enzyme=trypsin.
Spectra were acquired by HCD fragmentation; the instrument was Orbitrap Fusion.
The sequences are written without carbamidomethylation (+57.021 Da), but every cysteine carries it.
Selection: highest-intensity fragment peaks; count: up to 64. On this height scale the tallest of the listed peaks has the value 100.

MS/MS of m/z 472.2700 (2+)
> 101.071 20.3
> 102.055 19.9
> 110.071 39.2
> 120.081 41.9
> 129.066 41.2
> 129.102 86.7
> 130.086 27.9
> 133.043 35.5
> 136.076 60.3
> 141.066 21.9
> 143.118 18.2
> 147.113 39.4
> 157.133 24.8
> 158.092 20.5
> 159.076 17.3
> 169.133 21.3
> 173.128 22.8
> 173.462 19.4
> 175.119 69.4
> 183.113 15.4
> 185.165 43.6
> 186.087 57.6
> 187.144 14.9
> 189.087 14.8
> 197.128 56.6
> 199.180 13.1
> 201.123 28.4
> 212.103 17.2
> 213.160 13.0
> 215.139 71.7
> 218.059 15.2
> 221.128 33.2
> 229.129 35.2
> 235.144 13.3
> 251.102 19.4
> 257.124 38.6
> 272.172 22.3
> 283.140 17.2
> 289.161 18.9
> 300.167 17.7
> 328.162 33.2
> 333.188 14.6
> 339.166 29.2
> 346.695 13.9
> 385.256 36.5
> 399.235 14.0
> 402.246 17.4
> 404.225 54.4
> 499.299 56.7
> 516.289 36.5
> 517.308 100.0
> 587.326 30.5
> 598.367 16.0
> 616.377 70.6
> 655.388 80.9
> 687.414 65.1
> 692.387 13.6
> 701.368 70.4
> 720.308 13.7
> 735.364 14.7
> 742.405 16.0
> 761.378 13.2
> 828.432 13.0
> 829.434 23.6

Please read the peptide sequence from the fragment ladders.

The uncharged mass of the precursor at m/z 472.2700 (2+) is 942.525 Da.

y ladder, read from the C-terminal end, beginning with water plus a proton (19.018):
y1 175.119: +156.101 = R
y3 333.188: +158.069 = a gap consistent with A + S, or G + T
y4 404.225: +71.037 = A
y5 517.308: +113.083 = L/I
y6 616.377: +99.069 = V
y7 687.414: +71.037 = A
From the final y ion to the whole peptide (MH+): 256.12 = perhaps Q + Q

b ions: N-terminus first, starting mass one proton (1.007):
b 129.066: +128.059 = a gap consistent with Q, or A + G
b 186.087: +57.021 = G
b 257.124: +71.037 = A
b 328.162: +71.038 = A

From these steps alone: <128.059>GAAVLA<158.069>R. L stands for leucine or isoleucine, which have the same mass.

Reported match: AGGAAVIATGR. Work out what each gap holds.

128.059 = AG (calculated 128.059)
158.069 = TG (calculated 158.069)
Its calculated mass is 942.525 Da, and the precursor gives 942.525.

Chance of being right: 99%
Fragment ions:
a2: 101.071
b2: 129.066
a3: 158.092
y1: 175.119
b3: 186.087
a4: 229.129
b4: 257.124
a5: 300.167
b5: 328.162
y3: 333.188
y9-18^2: 399.235
y4: 404.225
y5-18: 499.299
y5: 517.308
y6-18: 598.367
y6: 616.377
y7: 687.414